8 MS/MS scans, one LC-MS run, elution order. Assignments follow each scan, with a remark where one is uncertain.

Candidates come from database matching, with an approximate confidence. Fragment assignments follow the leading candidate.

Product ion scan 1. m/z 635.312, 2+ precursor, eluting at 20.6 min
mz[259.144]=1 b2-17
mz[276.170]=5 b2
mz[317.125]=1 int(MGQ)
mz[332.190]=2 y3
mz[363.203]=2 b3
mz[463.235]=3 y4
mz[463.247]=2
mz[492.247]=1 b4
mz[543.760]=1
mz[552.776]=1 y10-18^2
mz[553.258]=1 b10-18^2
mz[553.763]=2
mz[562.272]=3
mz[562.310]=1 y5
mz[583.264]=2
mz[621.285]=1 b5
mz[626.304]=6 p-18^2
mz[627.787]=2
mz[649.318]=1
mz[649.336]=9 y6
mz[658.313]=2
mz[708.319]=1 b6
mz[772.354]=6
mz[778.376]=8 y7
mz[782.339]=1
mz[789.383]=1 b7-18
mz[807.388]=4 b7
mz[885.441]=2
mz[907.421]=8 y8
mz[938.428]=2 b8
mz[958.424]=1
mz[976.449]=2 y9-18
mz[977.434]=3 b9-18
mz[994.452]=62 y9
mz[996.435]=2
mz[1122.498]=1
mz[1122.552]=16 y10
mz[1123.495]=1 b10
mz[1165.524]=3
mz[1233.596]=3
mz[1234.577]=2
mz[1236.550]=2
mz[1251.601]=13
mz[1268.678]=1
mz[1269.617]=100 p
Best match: FKSEQ(+0.98)SVMGQK
Conf.: 99%

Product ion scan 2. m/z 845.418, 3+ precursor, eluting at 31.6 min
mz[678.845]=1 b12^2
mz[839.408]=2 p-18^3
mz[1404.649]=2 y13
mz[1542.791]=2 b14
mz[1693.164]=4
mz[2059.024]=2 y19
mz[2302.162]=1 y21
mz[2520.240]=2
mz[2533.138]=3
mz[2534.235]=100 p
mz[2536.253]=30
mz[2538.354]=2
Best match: TMDKAVENIKPESVVENTN(+0.98)ETGK
Conf.: 25%
Close rivals: TMDKAVENIKPESVVEN(+0.98)TNETGK (25%)

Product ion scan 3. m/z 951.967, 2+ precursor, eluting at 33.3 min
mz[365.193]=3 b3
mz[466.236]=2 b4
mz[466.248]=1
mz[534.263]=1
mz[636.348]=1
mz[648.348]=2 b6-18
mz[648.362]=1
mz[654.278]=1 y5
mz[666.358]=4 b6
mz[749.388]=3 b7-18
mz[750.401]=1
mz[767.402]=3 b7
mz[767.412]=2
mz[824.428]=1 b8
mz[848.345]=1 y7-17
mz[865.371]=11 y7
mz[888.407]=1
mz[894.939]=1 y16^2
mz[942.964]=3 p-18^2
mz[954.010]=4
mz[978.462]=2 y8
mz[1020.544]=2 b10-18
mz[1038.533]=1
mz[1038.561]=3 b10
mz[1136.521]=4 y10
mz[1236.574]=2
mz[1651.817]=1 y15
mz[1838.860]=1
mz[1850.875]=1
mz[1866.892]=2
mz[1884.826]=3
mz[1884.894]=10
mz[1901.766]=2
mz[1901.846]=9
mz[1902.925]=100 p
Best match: NHLTSLTGTLPNYDNN(+0.98)K
Conf.: 50%
Close rivals: NHLTSLTGTLPNYDN(+0.98)NK (40%)

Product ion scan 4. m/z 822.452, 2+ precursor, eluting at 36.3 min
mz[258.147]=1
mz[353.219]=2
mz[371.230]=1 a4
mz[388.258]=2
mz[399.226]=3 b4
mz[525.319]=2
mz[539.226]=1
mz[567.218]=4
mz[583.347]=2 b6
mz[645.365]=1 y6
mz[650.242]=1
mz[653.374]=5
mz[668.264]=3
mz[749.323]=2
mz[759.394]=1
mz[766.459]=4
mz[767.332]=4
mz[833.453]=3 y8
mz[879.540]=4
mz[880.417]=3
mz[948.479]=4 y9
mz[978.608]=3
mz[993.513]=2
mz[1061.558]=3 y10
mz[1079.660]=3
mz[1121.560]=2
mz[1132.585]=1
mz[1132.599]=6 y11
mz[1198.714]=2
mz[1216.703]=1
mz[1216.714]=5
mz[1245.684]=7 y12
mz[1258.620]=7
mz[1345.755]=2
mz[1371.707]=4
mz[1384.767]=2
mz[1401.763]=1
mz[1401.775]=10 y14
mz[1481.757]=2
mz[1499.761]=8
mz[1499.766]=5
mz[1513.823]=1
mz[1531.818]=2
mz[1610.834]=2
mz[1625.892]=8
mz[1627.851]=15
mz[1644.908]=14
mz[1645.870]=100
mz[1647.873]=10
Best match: Q(+0.98)IGVIALDTSGKEVGR
Conf.: 85%

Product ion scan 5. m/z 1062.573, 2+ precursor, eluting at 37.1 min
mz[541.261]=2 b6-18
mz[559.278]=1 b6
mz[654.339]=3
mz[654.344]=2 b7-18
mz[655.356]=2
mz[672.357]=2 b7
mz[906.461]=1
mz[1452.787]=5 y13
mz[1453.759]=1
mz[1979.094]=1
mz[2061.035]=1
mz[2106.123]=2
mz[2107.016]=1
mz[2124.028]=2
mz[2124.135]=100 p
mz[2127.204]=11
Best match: TGQ(+0.98)VATIPISDQGRNPIEVK
Conf.: 55%

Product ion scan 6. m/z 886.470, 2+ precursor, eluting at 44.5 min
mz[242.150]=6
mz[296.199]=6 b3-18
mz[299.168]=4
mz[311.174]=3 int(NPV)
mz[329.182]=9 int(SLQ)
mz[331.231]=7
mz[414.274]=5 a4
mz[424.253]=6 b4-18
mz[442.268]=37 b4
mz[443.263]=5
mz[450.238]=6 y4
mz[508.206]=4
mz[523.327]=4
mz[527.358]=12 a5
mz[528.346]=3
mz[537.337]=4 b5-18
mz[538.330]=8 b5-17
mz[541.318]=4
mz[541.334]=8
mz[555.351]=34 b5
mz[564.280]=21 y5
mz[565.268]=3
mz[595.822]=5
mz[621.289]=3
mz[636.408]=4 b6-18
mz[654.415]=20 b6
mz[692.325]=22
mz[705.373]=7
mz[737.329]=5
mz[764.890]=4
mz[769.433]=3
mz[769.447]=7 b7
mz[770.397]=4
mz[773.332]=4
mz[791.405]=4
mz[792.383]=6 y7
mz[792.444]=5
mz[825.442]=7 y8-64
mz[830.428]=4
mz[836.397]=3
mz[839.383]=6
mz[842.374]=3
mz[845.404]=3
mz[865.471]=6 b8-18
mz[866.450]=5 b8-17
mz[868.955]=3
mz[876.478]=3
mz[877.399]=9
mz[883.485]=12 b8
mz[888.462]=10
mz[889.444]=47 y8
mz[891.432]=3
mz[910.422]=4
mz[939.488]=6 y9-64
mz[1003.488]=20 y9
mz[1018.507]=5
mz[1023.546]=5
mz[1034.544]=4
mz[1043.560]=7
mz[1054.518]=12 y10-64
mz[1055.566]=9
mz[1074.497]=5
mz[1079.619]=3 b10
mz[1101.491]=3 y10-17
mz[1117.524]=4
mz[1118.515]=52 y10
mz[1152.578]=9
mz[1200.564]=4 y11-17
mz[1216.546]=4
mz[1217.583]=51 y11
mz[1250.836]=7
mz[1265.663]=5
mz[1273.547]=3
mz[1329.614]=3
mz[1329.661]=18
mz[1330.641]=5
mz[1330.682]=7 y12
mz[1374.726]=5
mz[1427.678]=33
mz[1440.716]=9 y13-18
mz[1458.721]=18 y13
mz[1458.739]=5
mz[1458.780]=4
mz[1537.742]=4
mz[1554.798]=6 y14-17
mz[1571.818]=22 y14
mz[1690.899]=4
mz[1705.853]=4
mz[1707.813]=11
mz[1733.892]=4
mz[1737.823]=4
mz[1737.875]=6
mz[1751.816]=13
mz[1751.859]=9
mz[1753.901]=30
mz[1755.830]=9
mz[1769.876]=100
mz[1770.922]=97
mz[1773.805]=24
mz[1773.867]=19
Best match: LSLQIVDNPVQ(+0.98)NGM(+15.99)VK
Conf.: 70%
Close rivals: LSLQIVDNPVQN(+0.98)GM(+15.99)VK (25%)

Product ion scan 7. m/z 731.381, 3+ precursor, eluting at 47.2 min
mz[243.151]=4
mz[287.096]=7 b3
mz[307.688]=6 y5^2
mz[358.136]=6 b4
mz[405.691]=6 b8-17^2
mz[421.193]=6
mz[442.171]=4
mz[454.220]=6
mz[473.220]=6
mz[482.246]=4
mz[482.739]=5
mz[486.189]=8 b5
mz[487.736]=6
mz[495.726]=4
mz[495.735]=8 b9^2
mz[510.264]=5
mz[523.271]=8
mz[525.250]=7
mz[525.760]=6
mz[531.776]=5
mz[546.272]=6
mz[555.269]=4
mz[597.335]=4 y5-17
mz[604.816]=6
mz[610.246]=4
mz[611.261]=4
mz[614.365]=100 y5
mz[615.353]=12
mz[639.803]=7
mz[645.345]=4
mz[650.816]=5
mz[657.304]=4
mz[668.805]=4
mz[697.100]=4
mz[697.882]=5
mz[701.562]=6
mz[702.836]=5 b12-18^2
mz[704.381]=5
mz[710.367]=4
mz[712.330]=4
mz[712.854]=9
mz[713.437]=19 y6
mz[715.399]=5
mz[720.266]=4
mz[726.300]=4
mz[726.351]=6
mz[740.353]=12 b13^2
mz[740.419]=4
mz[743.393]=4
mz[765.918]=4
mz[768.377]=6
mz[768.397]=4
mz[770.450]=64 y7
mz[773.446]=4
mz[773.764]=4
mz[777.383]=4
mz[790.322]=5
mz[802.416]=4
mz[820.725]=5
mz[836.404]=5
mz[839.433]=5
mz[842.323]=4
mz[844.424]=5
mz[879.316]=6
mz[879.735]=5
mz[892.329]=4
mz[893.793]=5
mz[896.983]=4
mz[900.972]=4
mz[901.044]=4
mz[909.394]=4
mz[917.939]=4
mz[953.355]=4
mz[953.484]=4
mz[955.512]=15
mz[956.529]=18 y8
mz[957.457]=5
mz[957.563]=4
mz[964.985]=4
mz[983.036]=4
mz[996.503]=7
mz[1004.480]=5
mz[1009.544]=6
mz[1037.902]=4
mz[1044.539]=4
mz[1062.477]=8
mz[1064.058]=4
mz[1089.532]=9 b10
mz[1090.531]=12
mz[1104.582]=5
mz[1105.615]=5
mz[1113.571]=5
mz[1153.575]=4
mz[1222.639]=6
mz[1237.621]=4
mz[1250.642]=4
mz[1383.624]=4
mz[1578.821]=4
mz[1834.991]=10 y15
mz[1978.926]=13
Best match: NN(+0.98)GAQVNKYVFWGVPITQR
Conf.: 70%
Close rivals: N(+0.98)NGAQVNKYVFWGVPITQR (30%)

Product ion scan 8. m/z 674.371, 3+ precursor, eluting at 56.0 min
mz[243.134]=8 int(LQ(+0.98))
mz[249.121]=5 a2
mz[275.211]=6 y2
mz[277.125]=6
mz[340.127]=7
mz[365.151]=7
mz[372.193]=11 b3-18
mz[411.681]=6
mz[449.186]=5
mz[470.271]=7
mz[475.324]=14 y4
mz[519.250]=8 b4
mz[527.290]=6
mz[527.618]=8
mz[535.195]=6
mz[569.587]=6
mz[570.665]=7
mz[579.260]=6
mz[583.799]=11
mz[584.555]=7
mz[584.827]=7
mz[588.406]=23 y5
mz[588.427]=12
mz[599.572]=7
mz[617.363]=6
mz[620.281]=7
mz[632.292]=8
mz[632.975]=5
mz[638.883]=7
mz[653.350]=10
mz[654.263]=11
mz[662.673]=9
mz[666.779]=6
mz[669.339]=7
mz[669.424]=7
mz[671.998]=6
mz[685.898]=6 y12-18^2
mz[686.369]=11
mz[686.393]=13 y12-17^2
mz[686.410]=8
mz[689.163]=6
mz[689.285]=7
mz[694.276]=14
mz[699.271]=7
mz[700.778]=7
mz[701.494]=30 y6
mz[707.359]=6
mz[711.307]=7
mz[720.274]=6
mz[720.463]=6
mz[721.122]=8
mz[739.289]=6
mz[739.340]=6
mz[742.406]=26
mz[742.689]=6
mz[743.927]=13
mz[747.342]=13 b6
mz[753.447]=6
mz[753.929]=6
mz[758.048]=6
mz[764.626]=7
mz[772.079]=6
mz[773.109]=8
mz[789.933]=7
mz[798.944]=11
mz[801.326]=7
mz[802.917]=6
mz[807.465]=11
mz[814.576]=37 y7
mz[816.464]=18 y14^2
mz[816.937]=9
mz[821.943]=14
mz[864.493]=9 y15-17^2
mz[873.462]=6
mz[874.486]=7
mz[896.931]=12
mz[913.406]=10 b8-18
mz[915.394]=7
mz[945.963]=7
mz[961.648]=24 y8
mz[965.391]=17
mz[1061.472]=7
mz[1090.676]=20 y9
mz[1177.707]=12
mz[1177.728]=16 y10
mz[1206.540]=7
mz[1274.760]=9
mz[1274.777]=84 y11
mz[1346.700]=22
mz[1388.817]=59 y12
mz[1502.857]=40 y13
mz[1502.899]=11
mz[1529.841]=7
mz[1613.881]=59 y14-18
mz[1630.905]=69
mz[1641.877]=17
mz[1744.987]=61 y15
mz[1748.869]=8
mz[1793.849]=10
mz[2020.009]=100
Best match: EFLQ(+0.98)NNPSEFILLSIKK
Conf.: 75%
Close rivals: EFLQN(+0.98)NPSEFILLSIKK (10%); EFLQNN(+0.98)PSEFILLSIKK (10%)

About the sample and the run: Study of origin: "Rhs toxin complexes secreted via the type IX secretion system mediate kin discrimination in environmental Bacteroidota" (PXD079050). Origin (species): Chryseobacterium nematophagum. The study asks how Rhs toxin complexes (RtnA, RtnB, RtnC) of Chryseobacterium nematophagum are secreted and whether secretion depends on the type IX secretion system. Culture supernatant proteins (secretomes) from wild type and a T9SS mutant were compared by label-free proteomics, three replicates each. Sample details: material: culture supernatant (secreted proteins); genotype: wild type; time: overnight culture; extract: TCA precipitation. Protein digestion was performed with trypsin. What were the spectra measured on? timsTOF HT.